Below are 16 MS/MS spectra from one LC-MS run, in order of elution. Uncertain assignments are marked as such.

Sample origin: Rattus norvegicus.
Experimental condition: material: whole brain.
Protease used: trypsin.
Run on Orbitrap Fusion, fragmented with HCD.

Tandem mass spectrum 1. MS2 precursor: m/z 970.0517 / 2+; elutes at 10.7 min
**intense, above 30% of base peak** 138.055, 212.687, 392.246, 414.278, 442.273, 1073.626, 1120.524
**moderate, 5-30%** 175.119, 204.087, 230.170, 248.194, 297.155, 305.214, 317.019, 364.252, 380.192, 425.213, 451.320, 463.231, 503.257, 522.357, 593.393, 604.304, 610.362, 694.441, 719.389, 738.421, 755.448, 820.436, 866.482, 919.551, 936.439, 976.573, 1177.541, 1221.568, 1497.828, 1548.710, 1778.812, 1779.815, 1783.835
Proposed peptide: [+304.2071]-HPAQQPGPQTAAK[+304.2071], 99%
Molecular formula: C73[13C]14H141N21[15N]4O24
Peak identities:
b1+ 442.273
a1+ 414.278
y8+ 1073.626
y1+ 451.320
whole tag 305.214
y2+ 522.357
b5+ 866.482
y4+ 694.441
y3+ 593.393
int PAQ 297.155
int QPGP 380.192
b4+ 738.421
b3+ 610.362
y7+ 976.573
y12+ 1497.828
y6+ 919.551
int PAQQ 425.213

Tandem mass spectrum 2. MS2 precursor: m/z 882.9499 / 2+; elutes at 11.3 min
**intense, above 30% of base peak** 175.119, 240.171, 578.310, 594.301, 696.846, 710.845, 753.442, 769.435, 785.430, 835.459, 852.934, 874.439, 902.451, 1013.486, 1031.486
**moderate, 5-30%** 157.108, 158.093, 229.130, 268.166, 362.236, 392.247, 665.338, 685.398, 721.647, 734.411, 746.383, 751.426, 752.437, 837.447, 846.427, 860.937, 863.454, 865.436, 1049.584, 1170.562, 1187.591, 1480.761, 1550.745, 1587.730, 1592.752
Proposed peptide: [+304.2071]-GTDREPSVNC[+57.0215]VAR, 99%
Molecular formula: C65[13C]7H122N22[15N]2O25S
Peak identities:
y8+ 902.451
y1+ 175.119
precursor-NH3++ 874.439
y10++ 594.301
b3+ 578.310
y9-H2O+ 1013.486
a5+ 835.459
y9+ 1031.486
b10++ 710.845
b5+ 863.454
y1-NH3+ 158.093
b4+ 734.411
y10-NH3+ 1170.562
y1-H2O+ 157.108
y10+ 1187.591
b5-NH3+ 846.427
b1+ 362.236
y2-NH3+ 229.130

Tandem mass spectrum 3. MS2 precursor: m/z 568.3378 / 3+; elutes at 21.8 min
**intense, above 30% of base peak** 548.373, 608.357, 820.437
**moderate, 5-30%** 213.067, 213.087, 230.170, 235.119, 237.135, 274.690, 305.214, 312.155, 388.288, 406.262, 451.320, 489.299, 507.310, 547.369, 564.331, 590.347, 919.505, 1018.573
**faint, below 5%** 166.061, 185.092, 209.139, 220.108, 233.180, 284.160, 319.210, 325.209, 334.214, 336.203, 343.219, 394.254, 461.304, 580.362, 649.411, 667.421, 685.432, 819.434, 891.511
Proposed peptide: [+304.2071]-TTTPDVVHPK[+304.2071], 99%
Molecular formula: C64[13C]14H129N15[15N]4O22
Peak identities:
y2+ 548.373
b5+ 820.437
b3+ 608.357
y1+ 451.320
b6+ 919.505
int PD 213.087
whole tag 305.214
b1+ 406.262
b3-H2O+ 590.347
b2+ 507.310
b7+ 1018.573
y2++ 274.690
int HP 235.119
int PDV 312.155
b2-H2O+ 489.299
int VH 237.135
y3++ 343.219
a3+ 580.362
a6+ 891.511
y3+ 685.432
y3-H2O+ 667.421
int VH-CO 209.139
int PD-CO 185.092
int VVH 336.203

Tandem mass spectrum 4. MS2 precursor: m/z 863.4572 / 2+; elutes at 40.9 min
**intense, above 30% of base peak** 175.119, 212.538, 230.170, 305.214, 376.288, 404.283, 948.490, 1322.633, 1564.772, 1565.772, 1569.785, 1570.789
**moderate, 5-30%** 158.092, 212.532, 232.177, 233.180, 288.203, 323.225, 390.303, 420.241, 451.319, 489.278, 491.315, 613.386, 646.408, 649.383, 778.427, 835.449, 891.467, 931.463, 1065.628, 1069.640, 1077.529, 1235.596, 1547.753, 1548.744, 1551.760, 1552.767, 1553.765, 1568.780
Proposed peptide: [+304.2071]-VSGTEGPFGTSNIR, 99%
Molecular formula: C68[13C]7H121N19[15N]2O25
Peak identities:
y9+ 948.490
b1+ 404.283
a1+ 376.288
whole tag 305.214
y13+ 1322.633
y1+ 175.119
b5+ 778.427
b6+ 835.449
y8+ 891.467
b2+ 491.315
y1-NH3+ 158.092
b4+ 649.383
y12+ 1235.596
y10+ 1077.529
y2+ 288.203
y4+ 489.278
y9-NH3+ 931.463

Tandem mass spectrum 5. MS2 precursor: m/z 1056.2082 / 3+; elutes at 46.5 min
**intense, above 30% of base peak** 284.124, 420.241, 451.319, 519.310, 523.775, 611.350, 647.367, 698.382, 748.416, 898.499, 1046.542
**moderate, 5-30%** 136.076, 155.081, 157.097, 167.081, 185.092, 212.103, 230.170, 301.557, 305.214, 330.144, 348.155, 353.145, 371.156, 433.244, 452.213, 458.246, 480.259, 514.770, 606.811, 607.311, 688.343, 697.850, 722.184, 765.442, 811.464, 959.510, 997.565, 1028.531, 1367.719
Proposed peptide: [+304.2071]-DVQM[+15.9949]TQSPSYLAASPGESVSISC[+57.0215]K[+304.2071], 90%
Molecular formula: C122[13C]14H222N30[15N]4O47S2
Peak identities:
y3+ 698.382
b1+ 420.241
y5+ 898.499
b3+ 647.367
b2+ 519.310
b7-CH4SO+ 1046.542
int PGE 284.124
y1+ 451.319
y2+ 611.350
b6-CH4SO+ 959.510
y10+ 1367.719
Y immonium 136.076
int PSY-H2O 330.144
int PG 155.081
whole tag 305.214
y4+ 811.464
int SPGE 371.156
int SP 185.092
int SP-H2O 167.081
int PSY 348.155
int SP-CO 157.097
y6+ 997.565

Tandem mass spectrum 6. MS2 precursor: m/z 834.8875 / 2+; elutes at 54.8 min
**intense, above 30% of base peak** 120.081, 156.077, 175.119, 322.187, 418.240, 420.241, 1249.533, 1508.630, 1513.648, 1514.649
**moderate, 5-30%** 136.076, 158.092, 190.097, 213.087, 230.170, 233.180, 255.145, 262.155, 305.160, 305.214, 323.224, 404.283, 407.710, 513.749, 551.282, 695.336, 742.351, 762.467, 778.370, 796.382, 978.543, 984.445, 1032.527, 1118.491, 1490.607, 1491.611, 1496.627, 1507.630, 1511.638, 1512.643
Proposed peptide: [+304.2071]-DMSGTMGFSEFR, 99%
Molecular formula: C65[13C]7H110N16[15N]2O23S2
Peak identities:
y11+ 1249.533
y2+ 322.187
b1+ 420.241
y1+ 175.119
F immonium 120.081
y1-NH3+ 158.092
y2-NH3+ 305.160
b5+ 796.382
b7+ 984.445
whole tag 305.214
y6+ 742.351
b2+ 551.282
y10+ 1118.491
b5-H2O+ 778.370
b4+ 695.336

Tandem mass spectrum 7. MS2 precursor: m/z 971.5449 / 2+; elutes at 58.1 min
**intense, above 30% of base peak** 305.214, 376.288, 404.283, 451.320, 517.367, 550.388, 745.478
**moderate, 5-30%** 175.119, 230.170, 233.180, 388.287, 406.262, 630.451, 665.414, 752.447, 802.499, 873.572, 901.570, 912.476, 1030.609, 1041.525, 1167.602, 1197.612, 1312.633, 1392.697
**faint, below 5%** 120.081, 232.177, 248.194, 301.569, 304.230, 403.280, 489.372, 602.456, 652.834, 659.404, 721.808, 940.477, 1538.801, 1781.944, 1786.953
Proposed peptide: [+304.2071]-VLIDGVEC[+57.0215]SDVK[+304.2071], 99%
Molecular formula: C72[13C]14H146N16[15N]4O27S
Peak identities:
b1+ 404.283
y1+ 451.320
b2+ 517.367
a1+ 376.288
y2+ 550.388
whole tag 305.214
b4+ 745.478
b3+ 630.451
y8+ 1197.612
b5+ 802.499
b10+ 1392.697
y6+ 1041.525
y4+ 752.447
b6+ 901.570
y9+ 1312.633
b7+ 1030.609
y5+ 912.476
y3+ 665.414
a6+ 873.572
a3+ 602.456
a2+ 489.372
y11+ 1538.801

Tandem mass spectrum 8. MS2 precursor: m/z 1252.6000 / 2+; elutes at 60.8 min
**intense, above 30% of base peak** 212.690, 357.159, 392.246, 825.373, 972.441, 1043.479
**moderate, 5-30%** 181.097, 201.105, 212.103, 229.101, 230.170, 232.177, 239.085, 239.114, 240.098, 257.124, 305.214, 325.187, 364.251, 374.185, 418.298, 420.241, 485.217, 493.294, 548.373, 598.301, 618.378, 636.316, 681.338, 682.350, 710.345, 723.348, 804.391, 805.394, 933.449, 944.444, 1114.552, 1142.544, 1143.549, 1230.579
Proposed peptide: [+304.2071]-STGC[+57.0215]DFAVSPNLM[+15.9949]PMQQIST, 85%; else anything else, 15%
Molecular formula: C99[13C]7H171N25[15N]2O36S3
Peak identities:
b5+ 825.373
b7+ 1043.479
b1+ 392.246
b6+ 972.441
int PMQ 357.159
whole tag 305.214
int PMQQ 485.217
a1+ 364.251
b2+ 493.294
b8+ 1142.544
int PNL 325.187
a4+ 682.350
b4+ 710.345
int PMQQI 598.301
a6+ 944.444
y7+ isotope 805.394
y7+ 804.391
a8+ 1114.552

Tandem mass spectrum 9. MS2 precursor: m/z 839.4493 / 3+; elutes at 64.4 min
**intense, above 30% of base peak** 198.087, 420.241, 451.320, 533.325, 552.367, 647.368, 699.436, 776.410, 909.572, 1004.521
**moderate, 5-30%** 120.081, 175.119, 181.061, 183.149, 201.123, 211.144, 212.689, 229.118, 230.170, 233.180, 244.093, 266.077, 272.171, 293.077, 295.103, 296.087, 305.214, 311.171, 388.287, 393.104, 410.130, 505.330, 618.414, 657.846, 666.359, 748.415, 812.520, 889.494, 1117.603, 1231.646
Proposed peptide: [+304.2071]-DINEIDINM[+15.9949]NDPLFTK[+304.2071], 90%
Molecular formula: C98[13C]14H180N22[15N]4O36S
Peak identities:
b6+ 1004.521
b4+ 776.410
y1+ 451.320
y2+ 552.367
b1+ 420.241
y3+ 699.436
y5+ 909.572
b3+ 647.368
b2+ 533.325
whole tag 305.214
b5+ 889.494
int PL-CO 183.149
a4+ 748.415
int PL 211.144
y4+ 812.520
a2+ 505.330
b7+ 1117.603
F immonium 120.081
int ID-CO 201.123
int NE 244.093
int ID 229.118
b8+ 1231.646

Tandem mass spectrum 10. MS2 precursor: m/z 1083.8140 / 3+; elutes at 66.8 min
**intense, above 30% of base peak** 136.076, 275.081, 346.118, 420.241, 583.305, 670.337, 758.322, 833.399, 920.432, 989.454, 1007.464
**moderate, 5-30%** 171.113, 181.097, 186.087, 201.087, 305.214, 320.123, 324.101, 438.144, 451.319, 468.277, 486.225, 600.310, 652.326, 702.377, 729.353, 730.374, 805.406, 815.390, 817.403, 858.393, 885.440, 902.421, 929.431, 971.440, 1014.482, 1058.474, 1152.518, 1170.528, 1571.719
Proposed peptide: [+304.2071]-YDSYSSYC[+57.0215]NAVAEAEIEAEEGGVEM[+15.9949]R, 90%
Molecular formula: C130[13C]7H206N32[15N]2O53S2
Peak identities:
Y immonium 136.076
b2+ 583.305
b6-H2O+ 989.454
b4+ 833.399
b6+ 1007.464
b3+ 670.337
int C[+57.0215]N 275.081
b5+ 920.432
int C[+57.0215]NA 346.118
int AE 201.087
y6-CH4SO+ 600.310
b5-H2O+ 902.421
y9-CH4SO+ 929.431
y10-CH4SO+ 1058.474
b7+ 1170.528
b1+ 468.277
y7-CH4SO+ 729.353
a4+ 805.406
b7-H2O+ 1152.518
y8-CH4SO+ 858.393
b4-H2O+ 815.390
b3-H2O+ 652.326
whole tag 305.214
y15-CH4SO+ 1571.719
int AV 171.113
int YC[+57.0215] 324.101
int YC[+57.0215]N 438.144
int NA 186.087

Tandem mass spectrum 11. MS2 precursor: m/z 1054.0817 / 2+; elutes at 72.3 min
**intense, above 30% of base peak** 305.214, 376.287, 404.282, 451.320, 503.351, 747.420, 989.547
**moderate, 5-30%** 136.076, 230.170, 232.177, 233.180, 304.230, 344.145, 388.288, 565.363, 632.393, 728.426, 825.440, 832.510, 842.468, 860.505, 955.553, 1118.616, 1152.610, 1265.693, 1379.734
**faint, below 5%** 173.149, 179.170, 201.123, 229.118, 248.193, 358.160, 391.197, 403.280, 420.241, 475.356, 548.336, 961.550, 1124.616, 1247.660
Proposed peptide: [+304.2071]-VVEDIEYLNYNK[+304.2071], 99%
Molecular formula: C84[13C]14H153N17[15N]4O29
Peak identities:
b1+ 404.282
b4+ 747.420
a1+ 376.287
whole tag 305.214
b6+ 989.547
y1+ 451.320
b2+ 503.351
y2+ 565.363
b7+ 1152.610
y3+ 728.426
b5+ 860.505
b3+ 632.393
y4+ 842.468
y5+ 955.553
b8+ 1265.693
y6+ 1118.616
Y immonium 136.076
y4-NH3+ 825.440
a5+ 832.510
int VED 344.145
b9+ 1379.734
a7+ 1124.616
y2-NH3+ 548.336
a6+ 961.550
int VE-CO 201.123
int EDI 358.160
y7+ 1247.660
a2+ 475.356
int VE 229.118
int YLN 391.197

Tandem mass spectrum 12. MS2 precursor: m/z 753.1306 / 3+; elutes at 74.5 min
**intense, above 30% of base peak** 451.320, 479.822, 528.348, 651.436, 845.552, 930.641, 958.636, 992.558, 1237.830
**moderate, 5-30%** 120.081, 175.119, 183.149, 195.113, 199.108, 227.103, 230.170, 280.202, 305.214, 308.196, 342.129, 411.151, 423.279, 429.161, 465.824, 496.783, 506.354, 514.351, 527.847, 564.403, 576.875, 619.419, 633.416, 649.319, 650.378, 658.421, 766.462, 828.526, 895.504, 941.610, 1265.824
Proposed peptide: [+304.2071]-RTLLGLPPLPEDSIK[+304.2071], 99%
Molecular formula: C91[13C]14H179N21[15N]4O28
Peak identities:
y1+ 451.320
b7++ 528.348
a6+ 930.641
b6+ 958.636
y3+ 651.436
y6+ 992.558
a9+ 1237.830
b6++ 479.822
b5+ 845.552
y4+ 766.462
b8++ 576.875
int PED 342.129
y2+ 564.403
b5++ 423.279
int LPP 308.196
int PE-CO 199.108
int PE 227.103
b5-NH3+ 828.526
b9++ 633.416
whole tag 305.214
int PEDS 429.161
int PPLPED 649.319
b6-NH3+ 941.610
b9+ 1265.824
y9++ 650.378
b3-NH3+ 658.421
y6++ 496.783
int PP 195.113
y5+ 895.504

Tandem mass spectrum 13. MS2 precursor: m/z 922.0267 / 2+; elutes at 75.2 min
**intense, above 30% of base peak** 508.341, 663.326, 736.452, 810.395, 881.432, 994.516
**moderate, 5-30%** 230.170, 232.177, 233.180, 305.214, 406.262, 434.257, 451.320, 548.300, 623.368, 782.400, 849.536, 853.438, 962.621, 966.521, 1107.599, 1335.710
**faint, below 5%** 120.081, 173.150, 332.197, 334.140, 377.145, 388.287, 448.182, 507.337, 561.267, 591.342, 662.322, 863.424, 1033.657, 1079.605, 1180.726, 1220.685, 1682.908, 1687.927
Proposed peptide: [+304.2071]-ENDFALIIDGK[+304.2071], 99%
Molecular formula: C71[13C]14H137N15[15N]4O25
Peak identities:
y2+ 508.341
b3+ 663.326
b5+ 881.432
b6+ 994.516
b4+ 810.395
y4+ 736.452
b1+ 434.257
y3+ 623.368
b7+ 1107.599
whole tag 305.214
y5+ 849.536
y1+ 451.320
b2+ 548.300
a6+ 966.521
a5+ 853.438
a1+ 406.262
a4+ 782.400
y6+ 962.621
b9+ 1335.710
y8+ 1180.726
y7+ 1033.657
int NDFA 448.182
int NDF 377.145
b8+ 1220.685
F immonium 120.081
a7+ 1079.605
int FAL 332.197
int DFA 334.140
b5-H2O+ 863.424

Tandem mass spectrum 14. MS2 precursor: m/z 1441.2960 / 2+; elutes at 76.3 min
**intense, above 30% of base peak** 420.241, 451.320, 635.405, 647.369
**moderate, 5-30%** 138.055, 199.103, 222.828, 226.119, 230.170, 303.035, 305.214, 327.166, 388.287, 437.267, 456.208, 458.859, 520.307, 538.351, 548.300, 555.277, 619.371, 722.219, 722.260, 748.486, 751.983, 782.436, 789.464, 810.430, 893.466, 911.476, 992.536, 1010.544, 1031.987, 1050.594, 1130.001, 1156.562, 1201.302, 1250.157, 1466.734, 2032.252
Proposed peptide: [+304.2071]-DQVYTVNLNDIPQTEVIPSK[+304.2071], 99%
Molecular formula: C116[13C]14H211N27[15N]4O41
Peak identities:
y3+ 635.405
b1+ 420.241
b3+ 647.369
y1+ 451.320
b4+ 810.430
b2+ 548.300
b5-H2O+ 893.466
a3+ 619.371
b10+ 1466.734
int PQTEV 555.277
int PQTE 456.208
b5+ 911.476
whole tag 305.214
b6-H2O+ 992.536
int PQ 226.119
y4+ 748.486
b6+ 1010.544
int PQT 327.166
y2+ 538.351
a4+ 782.436
a2+ 520.307

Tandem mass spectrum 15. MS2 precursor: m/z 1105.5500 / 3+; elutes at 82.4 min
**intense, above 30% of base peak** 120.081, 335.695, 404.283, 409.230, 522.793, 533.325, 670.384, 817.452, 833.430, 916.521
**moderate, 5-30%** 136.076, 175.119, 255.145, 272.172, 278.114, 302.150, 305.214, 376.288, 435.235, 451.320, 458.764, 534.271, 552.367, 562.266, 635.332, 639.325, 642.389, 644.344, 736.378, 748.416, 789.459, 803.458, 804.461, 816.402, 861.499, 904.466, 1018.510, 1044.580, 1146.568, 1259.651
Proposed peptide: [+304.2071]-VEHFVQWGVDNYNYLQNAPPGFYPR, 99%
Molecular formula: C150[13C]7H217N37[15N]2O41
Peak identities:
y7+ 833.430
b3+ 670.384
b3++ 335.695
b2+ 533.325
b4++ 409.230
b4+ 817.452
b1+ 404.283
b5+ 916.521
F immonium 120.081
b6++ 522.793
b6+ 1044.580
y2+ 272.172
y8+ 904.466
b8-H2O++ 635.332
y6+ 736.378
y9+ 1018.510
b8++ 644.344
a4+ 789.459
a3+ 642.389
y1+ 175.119
b5++ 458.764
int PPGFY 562.266
y7-NH3+ 816.402
Y immonium 136.076
a1+ 376.288
y10+ 1146.568
y3+ 435.235
y11+ 1259.651
y2-NH3+ 255.145
whole tag 305.214
int NY 278.114
y5+ 639.325
int PGF 302.150

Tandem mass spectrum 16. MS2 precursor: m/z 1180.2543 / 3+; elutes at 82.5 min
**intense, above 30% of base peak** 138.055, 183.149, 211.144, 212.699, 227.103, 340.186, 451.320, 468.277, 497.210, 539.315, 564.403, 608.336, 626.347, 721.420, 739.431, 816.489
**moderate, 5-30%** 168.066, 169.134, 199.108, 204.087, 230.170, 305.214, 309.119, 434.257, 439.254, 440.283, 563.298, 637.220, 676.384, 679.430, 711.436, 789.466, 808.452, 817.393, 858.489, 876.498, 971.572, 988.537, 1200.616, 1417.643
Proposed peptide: [+304.2071]-EELISIPEFSPVSEM[+15.9949]IPGMSLDQNGTGNAR, 55%; else anything else, 45%
Peak identities:
whole tag 305.214
b4+ 789.466
y8+ 817.393
b3+ 676.384
b6-H2O+ 971.572
y14+ 1417.643
b5-H2O+ 858.489
b5+ 876.498
b1+ 434.257
b2+ 563.298